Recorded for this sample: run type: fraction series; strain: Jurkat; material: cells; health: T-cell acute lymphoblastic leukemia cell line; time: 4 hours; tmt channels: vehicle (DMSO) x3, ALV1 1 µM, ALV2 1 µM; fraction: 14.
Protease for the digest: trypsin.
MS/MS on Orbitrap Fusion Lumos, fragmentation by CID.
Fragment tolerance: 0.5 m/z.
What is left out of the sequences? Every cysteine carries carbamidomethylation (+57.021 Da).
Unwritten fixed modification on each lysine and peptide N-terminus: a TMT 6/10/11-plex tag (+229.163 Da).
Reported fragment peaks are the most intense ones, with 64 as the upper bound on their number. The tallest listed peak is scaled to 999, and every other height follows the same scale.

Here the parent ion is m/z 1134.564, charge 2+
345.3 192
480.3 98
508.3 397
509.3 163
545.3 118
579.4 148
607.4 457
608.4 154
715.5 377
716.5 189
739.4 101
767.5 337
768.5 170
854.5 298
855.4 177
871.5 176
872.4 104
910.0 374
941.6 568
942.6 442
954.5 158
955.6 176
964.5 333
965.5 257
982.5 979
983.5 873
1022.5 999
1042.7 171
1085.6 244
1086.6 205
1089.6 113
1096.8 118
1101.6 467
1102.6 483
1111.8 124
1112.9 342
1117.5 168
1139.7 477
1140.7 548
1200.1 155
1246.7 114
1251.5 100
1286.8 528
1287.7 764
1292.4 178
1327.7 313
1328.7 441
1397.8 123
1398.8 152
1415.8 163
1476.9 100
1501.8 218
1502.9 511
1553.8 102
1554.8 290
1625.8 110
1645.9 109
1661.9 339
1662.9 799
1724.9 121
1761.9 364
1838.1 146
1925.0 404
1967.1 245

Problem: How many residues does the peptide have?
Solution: 18 residues long.

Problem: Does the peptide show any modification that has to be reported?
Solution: No, nothing to report.

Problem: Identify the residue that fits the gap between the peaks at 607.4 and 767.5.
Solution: A difference of 160.1 is observed; it matches cysteine (C) with carbamidomethylation, residue mass 160.0.

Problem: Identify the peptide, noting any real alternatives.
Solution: DYVCSQFPTPEAVLEGAR
Certainty: secure, 99%

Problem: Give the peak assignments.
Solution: 345.3 b1, 480.3 a2, 508.3 b2, 509.3 b2 isotope, 545.3 y5, 579.4 a3, 607.4 b3, 608.4 b3 isotope, 715.5 y7, 716.5 y7 isotope, 739.4 a4, 767.5 b4, 768.5 b4 isotope, 854.5 b5, 855.4 b5 isotope, 941.6 y9, 954.5 a6, 964.5 b6-H2O, 982.5 b6, 1042.7 y10, 1101.6 a7, 1139.7 y11, 1286.8 y12, 1327.7 b9, 1397.8 y13-NH3, 1501.8 y14, 1553.8 b11, 1661.9 y15

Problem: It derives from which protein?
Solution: Transcription elongation factor SPT6 (SUPT6H, Q7KZ85), residues 572 to 589.

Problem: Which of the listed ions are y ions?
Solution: y5, y7, y9, y10, y11, y12, y14 and y15.

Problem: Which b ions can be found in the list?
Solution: b1, b2, b3, b4, b5, b6, b9 and b11.